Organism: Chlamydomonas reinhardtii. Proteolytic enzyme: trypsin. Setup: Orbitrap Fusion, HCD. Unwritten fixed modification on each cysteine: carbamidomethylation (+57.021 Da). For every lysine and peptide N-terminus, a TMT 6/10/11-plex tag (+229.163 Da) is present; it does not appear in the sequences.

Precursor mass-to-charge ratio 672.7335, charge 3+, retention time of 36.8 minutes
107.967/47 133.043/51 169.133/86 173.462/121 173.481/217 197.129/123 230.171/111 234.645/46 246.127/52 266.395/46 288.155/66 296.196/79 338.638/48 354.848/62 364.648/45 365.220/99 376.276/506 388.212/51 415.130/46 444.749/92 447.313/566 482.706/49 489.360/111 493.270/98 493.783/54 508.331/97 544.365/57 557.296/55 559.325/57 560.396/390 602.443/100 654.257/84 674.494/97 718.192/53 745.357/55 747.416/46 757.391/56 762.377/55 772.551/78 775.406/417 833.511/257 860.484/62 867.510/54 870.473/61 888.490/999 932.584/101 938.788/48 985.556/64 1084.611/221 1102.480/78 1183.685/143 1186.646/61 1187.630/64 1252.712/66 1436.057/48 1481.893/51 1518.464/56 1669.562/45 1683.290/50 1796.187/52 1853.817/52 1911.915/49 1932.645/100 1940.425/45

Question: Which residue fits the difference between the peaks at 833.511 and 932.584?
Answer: The spacing comes out at 99.073. That corresponds to valine (V), residue mass 99.068.

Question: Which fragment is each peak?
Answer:
mz,ion
376.276,y1 +K
447.313,y2 +A
560.396,y3 +L
833.511,y5 +CL
932.584,y6 +V
559.325,b3 +SIE
775.406,b5 +SE
888.490,b6 +L
985.556,b7 +P
1084.611,b8 +V
1183.685,b9 +V
757.391,b5-H2O
870.473,b6-H2O
169.133,internal PV-CO
197.129,internal PV
296.196,internal PVV
133.043,immonium C(cam)
230.171,cleaved tag

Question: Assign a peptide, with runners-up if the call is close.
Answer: SIESELPVVCLLAK
Confidence in the match: 99%

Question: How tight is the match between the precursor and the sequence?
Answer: Error +2.2 ppm vs. calculated m/z 672.7320.

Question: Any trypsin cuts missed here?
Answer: None present.